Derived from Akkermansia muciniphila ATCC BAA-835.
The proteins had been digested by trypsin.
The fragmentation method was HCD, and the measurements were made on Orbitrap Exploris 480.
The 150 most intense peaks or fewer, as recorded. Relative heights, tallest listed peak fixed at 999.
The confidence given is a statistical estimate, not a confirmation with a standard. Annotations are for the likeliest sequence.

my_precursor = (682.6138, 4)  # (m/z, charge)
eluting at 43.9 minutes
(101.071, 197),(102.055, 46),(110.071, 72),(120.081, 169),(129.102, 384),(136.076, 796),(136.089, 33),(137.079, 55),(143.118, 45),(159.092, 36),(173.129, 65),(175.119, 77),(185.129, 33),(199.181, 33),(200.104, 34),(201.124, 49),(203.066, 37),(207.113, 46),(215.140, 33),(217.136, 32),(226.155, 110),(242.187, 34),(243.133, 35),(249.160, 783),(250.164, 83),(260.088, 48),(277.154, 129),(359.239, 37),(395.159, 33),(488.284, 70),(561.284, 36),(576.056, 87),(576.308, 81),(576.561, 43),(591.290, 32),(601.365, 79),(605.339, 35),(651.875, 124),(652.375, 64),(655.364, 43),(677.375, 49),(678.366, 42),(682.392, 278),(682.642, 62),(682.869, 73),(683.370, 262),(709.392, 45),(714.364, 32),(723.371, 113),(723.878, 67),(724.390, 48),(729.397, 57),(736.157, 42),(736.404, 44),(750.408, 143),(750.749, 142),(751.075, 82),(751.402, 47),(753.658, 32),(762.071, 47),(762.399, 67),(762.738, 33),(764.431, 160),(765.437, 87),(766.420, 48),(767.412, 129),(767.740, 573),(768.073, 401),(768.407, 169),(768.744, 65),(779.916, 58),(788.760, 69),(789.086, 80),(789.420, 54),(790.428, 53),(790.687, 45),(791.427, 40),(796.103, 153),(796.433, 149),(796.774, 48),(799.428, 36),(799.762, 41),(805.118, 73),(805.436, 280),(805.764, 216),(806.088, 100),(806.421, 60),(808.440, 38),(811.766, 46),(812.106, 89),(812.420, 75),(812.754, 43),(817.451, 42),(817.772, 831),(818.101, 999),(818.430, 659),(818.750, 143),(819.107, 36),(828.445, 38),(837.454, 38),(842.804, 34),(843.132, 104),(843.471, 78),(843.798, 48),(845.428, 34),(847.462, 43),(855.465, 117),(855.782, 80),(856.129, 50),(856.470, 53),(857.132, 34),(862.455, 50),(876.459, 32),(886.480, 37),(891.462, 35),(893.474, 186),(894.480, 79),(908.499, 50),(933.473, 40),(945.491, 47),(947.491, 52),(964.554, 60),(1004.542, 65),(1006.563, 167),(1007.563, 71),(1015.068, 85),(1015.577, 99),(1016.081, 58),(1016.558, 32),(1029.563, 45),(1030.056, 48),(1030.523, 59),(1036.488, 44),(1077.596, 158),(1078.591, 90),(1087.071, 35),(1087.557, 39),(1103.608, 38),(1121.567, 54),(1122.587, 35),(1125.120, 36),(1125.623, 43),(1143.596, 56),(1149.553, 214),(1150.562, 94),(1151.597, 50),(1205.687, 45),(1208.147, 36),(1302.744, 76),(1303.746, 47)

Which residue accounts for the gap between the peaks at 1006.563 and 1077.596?
The separation is 71.033, consistent with alanine (A) at residue mass 71.037.

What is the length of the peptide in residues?
A total of 23 residues.

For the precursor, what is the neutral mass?
2726.426 Da, obtained as 4 × (m/z − 1.00728).

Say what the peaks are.
175.12 y1 +R, 359.24 y3 +IA, 488.28 y4 +E, 601.37 y5 +L, 764.43 y6 +Y, 893.47 y7 +E, 1006.56 y8 +L, 1077.60 y9 +A, 1205.69 y10 +K, 1302.74 y11 +P, 651.88 y11²⁺, 964.55 y16²⁺, 1015.07 y17²⁺ +T, 1125.12 y19²⁺ +GY, 750.41 y19³⁺, 788.76 y20³⁺ +D, 817.77 y21³⁺ +S, 855.47 y22³⁺ +I, 277.15 b2 +YI, 249.16 a2, 678.37 p-NH3⁴⁺, 173.13 internal-IS-CO, 185.13 internal-AL, 201.12 internal-IS, 203.07 internal-SD, 215.14 internal-TL, 226.16 internal-PK, 243.13 internal-LE, 260.09 internal-SDG, 102.06 immonium E, 136.08 immonium Y, 137.08 immonium Y isotope, 250.16 a2 isotope, 652.38 y11²⁺ isotope, 750.75 y19³⁺ isotope, 765.44 y6 isotope, 818.10 y21³⁺ isotope, 818.43 y21³⁺ 2nd isotope, 894.48 y7 isotope, 1007.56 y8 isotope, 1015.58 y17²⁺ isotope, 1016.08 y17²⁺ 2nd isotope, 1078.59 y9 isotope, 1125.62 y19²⁺ isotope, 1303.75 y11 isotope

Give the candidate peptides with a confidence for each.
{"YISDGYTLERNLPKALEYLEIAR": "99%"}

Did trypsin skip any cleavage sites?
2 found, after R10 and K14.